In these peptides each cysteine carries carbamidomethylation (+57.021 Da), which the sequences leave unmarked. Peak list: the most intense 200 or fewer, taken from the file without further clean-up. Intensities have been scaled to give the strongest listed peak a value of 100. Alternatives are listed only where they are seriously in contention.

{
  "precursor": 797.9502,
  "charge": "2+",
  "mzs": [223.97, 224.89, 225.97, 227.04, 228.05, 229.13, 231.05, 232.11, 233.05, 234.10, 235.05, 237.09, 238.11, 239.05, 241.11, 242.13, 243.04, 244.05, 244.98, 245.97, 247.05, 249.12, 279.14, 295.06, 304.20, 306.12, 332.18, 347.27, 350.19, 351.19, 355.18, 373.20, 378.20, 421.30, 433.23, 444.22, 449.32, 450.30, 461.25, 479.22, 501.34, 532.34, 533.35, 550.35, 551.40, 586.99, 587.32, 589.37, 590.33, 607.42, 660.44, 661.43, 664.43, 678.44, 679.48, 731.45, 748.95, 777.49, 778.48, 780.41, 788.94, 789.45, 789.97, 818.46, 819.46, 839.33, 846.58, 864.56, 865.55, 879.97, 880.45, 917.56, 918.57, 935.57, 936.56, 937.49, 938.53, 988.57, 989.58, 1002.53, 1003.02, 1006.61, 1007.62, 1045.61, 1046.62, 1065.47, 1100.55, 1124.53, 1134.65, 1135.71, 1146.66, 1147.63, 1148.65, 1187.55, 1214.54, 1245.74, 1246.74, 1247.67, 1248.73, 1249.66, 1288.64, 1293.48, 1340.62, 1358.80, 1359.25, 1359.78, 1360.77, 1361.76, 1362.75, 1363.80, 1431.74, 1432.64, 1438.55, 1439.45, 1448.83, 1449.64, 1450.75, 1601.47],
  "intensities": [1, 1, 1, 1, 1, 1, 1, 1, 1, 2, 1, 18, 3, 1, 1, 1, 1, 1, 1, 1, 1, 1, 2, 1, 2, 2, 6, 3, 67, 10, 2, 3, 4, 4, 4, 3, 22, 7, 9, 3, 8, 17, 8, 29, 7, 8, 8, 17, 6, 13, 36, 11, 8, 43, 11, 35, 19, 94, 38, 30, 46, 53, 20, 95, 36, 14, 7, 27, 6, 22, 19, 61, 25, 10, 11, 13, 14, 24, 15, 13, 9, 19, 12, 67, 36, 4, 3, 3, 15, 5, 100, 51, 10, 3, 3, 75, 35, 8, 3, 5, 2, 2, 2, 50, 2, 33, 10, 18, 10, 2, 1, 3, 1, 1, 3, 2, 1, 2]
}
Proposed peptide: VHIVTGAVSAAQNISK, probability 99%
Modified residues: none
Molecular formula: C69H119N21O22
Calculated mass: 1593.8839 Da
Precursor error: +1.2 ppm
Bond coverage: 14 of 15
Measured neutral mass: 1593.886 Da
Residues the ladder does not order: V1-H2
Explained peaks:
mz,ion
234.10,y2
237.09,b2
332.18,b3-18
347.27,y3
350.19,b3
351.19,b3 M+1
421.30,a4
444.22,y4-17
449.32,b4
450.30,b4 M+1
461.25,y4
532.34,b5-18
533.35,b5-18 M+1
550.35,b5
551.40,b5 M+1
589.37,y5 or b6-18
607.42,b6
660.44,y6
661.43,y6 M+1
678.44,b7
679.48,b7 M+1
731.45,y7
777.49,b8
778.48,b8 M+1
788.94,precursor-18(2+)
818.46,y8
819.46,y8 M+1
846.58,b9-18
864.56,b9
865.55,b9 M+1
917.56,y9
918.57,y9 M+1
935.57,b10
988.57,y10
989.58,y10 M+1
1006.61,b11
1007.62,b11 M+1
1045.61,y11
1046.62,y11 M+1
1134.65,b12
1135.71,b12 M+1
1146.66,y12
1147.63,y12 M+1
1245.74,y13
1246.74,y13 M+1
1248.73,b13
1358.80,y14
1361.76,b14
1362.75,b14 M+1
1448.83,b15
1449.64,b15 M+1

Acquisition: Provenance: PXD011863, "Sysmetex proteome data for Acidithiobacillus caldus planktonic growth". In terms of species, the sample is from Acidithiobacillus caldus. Conditions of this sample: material: planktonic cells. Enzyme used for proteolysis: trypsin. Analysis was carried out on LTQ Orbitrap Elite. Fragment masses are of low resolution, good to about 0.5 m/z.